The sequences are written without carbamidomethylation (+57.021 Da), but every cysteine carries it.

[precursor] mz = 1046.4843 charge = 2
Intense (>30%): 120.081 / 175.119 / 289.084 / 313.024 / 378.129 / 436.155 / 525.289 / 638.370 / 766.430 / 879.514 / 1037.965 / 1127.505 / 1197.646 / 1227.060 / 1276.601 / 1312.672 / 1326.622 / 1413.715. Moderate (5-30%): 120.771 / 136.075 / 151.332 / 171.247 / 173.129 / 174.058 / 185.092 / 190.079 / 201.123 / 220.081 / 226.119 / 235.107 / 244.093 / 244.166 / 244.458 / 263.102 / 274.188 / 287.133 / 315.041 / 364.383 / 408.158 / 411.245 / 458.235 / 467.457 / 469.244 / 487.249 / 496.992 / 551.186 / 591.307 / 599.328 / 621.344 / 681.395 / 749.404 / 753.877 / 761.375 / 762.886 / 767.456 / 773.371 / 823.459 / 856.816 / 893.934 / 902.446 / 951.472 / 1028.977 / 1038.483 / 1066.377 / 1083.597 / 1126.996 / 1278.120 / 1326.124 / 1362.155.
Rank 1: [Acetyl]-MDFDQTDNGFLQLNHVR
Estimated probability: 99%
Molecular formula: C90H134N26O30S
Theoretical neutral mass: 2090.9480 Da
Mass error: +2.9 ppm
Explained intensity: 59%
Protein's organism: Homo sapiens
Marked peaks:
imm. F	120.08
b1	174.06
y1	175.12
internal DF-CO	235.11
internal DQ	244.09
internal DF	263.10
y2	274.19
b2	289.08
internal DFD	378.13
a3	408.16
y3	411.25
b3	436.16
y4	525.29
b4	551.19
y10²⁺	599.33
y5-NH3	621.34
y5	638.37
y6-NH3	749.40
y13-NH3²⁺	762.89
y6	766.43
y7	879.51
y15-NH3²⁺	893.93
y15²⁺	902.45
parent-NH3²⁺	1037.97
b9	1066.38
y9	1083.60
y10	1197.65
y11	1312.67
y12	1413.72

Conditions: This one is from Homo sapiens. The enzyme used for digestion was trypsin. Peptide fragmentation: HCD.